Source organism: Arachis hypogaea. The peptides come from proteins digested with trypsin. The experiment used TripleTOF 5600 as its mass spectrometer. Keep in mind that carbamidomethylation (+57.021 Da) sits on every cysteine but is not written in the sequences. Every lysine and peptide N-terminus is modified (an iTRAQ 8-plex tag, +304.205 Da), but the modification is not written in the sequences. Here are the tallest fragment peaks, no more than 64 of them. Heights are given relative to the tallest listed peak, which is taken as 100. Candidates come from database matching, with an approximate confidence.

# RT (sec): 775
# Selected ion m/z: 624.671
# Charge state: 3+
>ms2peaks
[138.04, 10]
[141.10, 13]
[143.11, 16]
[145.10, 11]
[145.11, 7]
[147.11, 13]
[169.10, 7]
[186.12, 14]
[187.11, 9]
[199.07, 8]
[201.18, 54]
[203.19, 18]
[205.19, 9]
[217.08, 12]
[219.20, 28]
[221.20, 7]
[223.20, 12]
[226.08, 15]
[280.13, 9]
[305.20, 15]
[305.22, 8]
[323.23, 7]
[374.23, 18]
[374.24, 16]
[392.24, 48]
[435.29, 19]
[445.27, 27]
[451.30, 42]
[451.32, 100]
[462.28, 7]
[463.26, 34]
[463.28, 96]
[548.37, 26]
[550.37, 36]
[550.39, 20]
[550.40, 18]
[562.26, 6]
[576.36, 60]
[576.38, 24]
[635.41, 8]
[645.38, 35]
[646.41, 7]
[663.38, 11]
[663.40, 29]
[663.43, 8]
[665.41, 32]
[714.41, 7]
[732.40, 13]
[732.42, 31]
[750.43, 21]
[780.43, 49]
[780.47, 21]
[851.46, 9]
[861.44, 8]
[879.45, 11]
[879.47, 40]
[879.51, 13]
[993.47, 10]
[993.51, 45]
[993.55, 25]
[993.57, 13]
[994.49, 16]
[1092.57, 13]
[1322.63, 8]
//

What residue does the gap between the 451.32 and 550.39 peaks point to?
Here the gap is 99.07, a match for valine (V) with its residue mass of 99.07.

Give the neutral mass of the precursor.
From (m/z − 1.00728) × 3 we get 1870.991 Da.

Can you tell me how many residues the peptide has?
The peptide is 12 residues long.

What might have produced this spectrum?
SALSSENVDDVK
Confidence: 99%
Not ruled out: none close

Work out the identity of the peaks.
b1+ = 392.24; a2+ = 435.29; b2-H2O+ = 445.27; y1+ = 451.32; b2+ = 463.28; a3+ = 548.37; y2+ = 550.39; b3+ = 576.36; b4-H2O+ = 645.38; b4+ = 663.40; y3+ = 665.41; b5-H2O+ = 732.42; b5+ = 750.43; y4+ = 780.43; b6+ = 879.47; y5+ = 879.51; b7+ = 993.51; y6+ = 993.55; b8+ = 1092.57; b10+ = 1322.63

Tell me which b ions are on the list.
b1, b2, b3, b4, b5, b6, b7, b8 and b10.